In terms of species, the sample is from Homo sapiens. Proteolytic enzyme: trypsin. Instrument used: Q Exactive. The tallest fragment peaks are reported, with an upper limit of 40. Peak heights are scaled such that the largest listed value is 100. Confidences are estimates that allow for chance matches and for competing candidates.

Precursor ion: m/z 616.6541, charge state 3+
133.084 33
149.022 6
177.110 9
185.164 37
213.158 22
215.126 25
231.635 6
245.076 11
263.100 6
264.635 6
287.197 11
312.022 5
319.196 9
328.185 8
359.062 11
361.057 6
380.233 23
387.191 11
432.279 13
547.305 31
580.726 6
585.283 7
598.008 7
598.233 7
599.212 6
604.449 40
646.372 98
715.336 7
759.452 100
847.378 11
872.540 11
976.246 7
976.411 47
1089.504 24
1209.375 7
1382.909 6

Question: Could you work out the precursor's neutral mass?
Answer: Applying (m/z − 1.00728) × 3 yields 1846.940 Da.

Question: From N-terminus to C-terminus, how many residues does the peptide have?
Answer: Number of residues: 16.

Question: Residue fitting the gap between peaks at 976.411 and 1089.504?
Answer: Observed difference: 113.093. Matching residue: leucine or isoleucine (L/I). Residue mass: 113.084.

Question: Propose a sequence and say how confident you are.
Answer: VLEDQFDEIIVDIATK
Certainty: very strong

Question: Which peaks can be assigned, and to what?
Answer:
a2 185.164
b2 213.158
internal ED 245.076
internal FD 263.100
y3 319.196
internal IVD 328.185
y7²⁺ 380.233
y4 432.279
y5 547.305
b5 585.283
y6 646.372
y7 759.452
b7 847.378
y8 872.540
b8 976.411
b9 1089.504

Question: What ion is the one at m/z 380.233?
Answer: The ion observed at m/z 380.233 is y7²⁺. It represents the last 7 residues (IVDIATK), charge 2+.

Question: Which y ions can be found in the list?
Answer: y3, y4, y5, y6, y7 and y8.

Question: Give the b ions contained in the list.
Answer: b2, b5, b7, b8 and b9.

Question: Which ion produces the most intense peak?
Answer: The ion at m/z 759.452 is y7, corresponding to the last 7 residues (IVDIATK), charge 1+.